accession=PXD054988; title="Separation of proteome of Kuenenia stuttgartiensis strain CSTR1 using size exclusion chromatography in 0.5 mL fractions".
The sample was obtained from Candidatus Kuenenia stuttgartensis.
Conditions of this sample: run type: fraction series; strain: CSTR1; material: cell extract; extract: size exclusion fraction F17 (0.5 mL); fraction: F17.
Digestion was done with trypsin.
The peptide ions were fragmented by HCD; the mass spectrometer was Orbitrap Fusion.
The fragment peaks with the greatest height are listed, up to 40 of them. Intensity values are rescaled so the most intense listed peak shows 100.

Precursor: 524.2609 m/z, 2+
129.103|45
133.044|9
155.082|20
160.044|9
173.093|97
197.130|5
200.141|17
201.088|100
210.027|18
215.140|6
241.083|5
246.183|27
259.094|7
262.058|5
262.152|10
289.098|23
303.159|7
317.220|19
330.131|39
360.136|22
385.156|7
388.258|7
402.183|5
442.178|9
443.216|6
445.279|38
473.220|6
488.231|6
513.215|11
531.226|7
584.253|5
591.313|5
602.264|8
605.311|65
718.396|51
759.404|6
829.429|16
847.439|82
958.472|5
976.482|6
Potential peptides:
  AEELC(cam)GAAKV | high
PTMs: carbamidomethylation on C5
Precursor error: +0.6 ppm
Share of listed intensity explained: 77%
Source protein: Putative UDP-glucose 4-epimerase (RmlB, Q1Q482)
Position in protein: 310-319
Species: Kuenenia stuttgartiensis
Residues whose order the peaks leave open: K9-V10
Peak labels:
mz,ion
246.18,y2
317.22,y3
388.26,y4
445.28,y5
605.31,y6
303.16,y6²⁺
718.40,y7
847.44,y8
976.48,y9
201.09,b2
330.13,b3
443.22,b4
829.43,y8-H2O
958.47,y9-H2O
173.09,a2
200.14,internal-AK
241.08,internal-EE-H2O
259.09,internal-EE
289.10,internal-C(cam)GA
360.14,internal-C(cam)GAA
402.18,internal-LC(cam)GA
133.04,Imm-C(cam)